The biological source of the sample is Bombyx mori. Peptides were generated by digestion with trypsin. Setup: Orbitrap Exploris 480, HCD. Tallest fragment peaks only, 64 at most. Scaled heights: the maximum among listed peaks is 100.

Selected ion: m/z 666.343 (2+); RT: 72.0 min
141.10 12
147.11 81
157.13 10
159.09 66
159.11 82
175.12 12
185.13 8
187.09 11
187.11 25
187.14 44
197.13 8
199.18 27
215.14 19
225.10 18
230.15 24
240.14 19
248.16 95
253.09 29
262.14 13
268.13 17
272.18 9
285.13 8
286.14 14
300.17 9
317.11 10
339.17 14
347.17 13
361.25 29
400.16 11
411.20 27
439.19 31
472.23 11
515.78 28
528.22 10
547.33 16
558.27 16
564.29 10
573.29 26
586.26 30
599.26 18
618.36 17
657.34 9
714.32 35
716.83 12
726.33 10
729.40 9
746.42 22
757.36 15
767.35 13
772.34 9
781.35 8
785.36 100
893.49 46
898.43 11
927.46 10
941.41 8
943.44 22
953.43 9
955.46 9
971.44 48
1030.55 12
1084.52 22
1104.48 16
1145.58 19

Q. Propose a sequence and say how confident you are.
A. SVDHFQAWLTK
Estimated confidence: 99%
Lower-ranked matches: nothing close

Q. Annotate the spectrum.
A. y1 = 147.11; immonium W = 159.09; a2 = 159.11; b2 = 187.11; internal-LT-28 = 187.14; internal-LT-18 = 197.13; internal-LT = 215.14; internal-DH-28 = 225.10; y2-18 = 230.15; y2 = 248.16; internal-DH = 253.09; internal-WL-28 = 272.18; internal-HF = 285.13; internal-WL = 300.17; internal-FQA = 347.17; y3 = 361.25; internal-DHF = 400.16; a4 = 411.20; b4 = 439.19; y8^2 = 515.78; internal-DHFQ = 528.22; y4 = 547.33; a5 = 558.27; y9-18^2 = 564.29; y9^2 = 573.29; b5 = 586.26; y5 = 618.36; precursor-18^2 = 657.34; b6 = 714.32; y6-17 = 729.40; y6 = 746.42; a7 = 757.36; b7-18 = 767.35; b7 = 785.36; y7 = 893.49; a8 = 943.44; b8-18 = 953.43; b8 = 971.44; y8 = 1030.55; b9 = 1084.52; y9 = 1145.58